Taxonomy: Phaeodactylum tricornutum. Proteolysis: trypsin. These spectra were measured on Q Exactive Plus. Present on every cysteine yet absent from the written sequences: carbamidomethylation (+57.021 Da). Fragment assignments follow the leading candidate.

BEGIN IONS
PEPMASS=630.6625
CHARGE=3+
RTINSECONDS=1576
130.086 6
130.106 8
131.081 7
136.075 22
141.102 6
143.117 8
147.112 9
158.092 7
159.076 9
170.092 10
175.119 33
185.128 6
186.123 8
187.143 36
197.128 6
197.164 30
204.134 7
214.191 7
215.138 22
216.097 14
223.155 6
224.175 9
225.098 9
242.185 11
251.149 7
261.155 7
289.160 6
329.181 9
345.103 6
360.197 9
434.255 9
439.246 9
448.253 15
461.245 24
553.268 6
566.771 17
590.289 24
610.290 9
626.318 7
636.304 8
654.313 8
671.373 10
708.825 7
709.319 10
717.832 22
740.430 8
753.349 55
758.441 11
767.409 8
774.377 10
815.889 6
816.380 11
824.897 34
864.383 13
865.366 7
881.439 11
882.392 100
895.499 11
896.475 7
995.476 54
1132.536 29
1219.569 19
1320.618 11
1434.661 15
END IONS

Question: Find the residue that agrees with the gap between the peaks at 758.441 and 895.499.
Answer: The difference is 137.058, which corresponds to histidine (H), residue mass 137.059.

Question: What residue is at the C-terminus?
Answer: Arginine, R.

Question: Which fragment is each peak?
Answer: 175.119 (y1), 289.160 (y2), 360.197 (y3), 461.245 (y4), 590.289 (y5), 753.349 (y6), 882.392 (y7), 995.476 (y8), 1132.536 (y9), 566.771 (y9++), 1219.569 (y10), 610.290 (y10++), 1320.618 (y11), 1434.661 (y12), 717.832 (y12++), 774.377 (y13++), 824.897 (y14++), 881.439 (y15++), 242.185 (b2), 758.441 (b7), 895.499 (b8), 448.253 (b8++), 158.092 (y1-NH3), 864.383 (y7-H2O), 865.366 (y7-NH3), 708.825 (y12-H2O++), 709.319 (y12-NH3++), 815.889 (y14-H2O++), 816.380 (y14-NH3++), 224.175 (b2-H2O), 740.430 (b7-H2O), 439.246 (b8-H2O++), 214.191 (a2), 187.143 (int. IT-CO), 197.128 (int. IT-H2O), 215.138 (int. IT), 216.097 (int. NT), 223.155 (int. HI-CO), 225.098 (int. SH), 251.149 (int. HI), 329.181 (int. TIN), 136.075 (imm Y)

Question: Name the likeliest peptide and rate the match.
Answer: KITINTSHIEYETANR, 99%

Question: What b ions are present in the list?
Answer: b2, b7 and b8.

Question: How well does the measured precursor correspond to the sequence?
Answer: +0.7 ppm, based on a calculated m/z of 630.6620.